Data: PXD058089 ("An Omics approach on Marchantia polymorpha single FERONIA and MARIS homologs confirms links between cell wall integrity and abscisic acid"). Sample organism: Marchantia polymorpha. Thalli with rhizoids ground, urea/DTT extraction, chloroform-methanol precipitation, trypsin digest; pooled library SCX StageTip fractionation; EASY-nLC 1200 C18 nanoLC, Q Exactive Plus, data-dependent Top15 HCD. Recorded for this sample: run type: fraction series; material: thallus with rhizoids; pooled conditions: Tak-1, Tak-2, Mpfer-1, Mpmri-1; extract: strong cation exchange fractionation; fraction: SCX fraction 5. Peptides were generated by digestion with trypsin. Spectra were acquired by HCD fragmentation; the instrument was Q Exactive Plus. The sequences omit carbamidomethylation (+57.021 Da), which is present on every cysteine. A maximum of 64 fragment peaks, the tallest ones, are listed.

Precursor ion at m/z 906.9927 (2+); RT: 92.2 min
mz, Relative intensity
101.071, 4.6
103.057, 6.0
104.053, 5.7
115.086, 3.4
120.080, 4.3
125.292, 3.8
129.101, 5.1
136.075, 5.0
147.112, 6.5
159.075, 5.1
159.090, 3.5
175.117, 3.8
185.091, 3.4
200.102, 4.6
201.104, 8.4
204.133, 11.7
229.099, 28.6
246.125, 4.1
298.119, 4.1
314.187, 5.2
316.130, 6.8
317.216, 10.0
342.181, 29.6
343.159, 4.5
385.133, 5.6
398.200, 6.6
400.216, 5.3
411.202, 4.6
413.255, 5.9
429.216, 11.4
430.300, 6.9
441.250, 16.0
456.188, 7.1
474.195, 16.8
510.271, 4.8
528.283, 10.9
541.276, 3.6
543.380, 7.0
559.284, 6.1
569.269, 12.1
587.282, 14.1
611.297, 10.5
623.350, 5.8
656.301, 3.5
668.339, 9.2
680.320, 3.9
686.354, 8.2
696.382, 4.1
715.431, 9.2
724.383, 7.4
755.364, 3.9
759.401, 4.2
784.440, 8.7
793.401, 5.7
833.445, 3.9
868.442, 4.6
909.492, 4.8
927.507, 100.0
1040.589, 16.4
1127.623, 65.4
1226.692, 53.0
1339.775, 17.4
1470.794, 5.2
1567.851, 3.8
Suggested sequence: SASPMIVSLPDGDLLLGK (0.99)
Mods: none; Precursor error: +0.3 ppm; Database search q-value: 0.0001; Residues whose order the peaks leave open: S1-A2, P10-D11, G12-D13
Annotation: immonium M (104.053), y1-18 (129.101), y1 (147.112), b2 (159.075), int. SP (185.091), int. PM-28 (201.104), y2 (204.133), int. PM (229.099), int. SPM-18 (298.119), int. SPM (316.130), y3 (317.216), int. PMI (342.181), b4 (343.159), int. PDGD (385.133), int. SPMI (429.216), y4 (430.300), int. PMIV (441.250), b5-18 (456.188), b5 (474.195), int. PMIVS (528.283), y5 (543.380), a6 (559.284), b6-18 (569.269), b6 (587.282), int. PDGDLL (611.297), b7-18 (668.339), b7 (686.354), y7 (715.431), b8-18 (755.364), y15^2+ (784.440), y9-18 (909.492), y9 (927.507), y10 (1040.589), y11 (1127.623), y12 (1226.692), y13 (1339.775)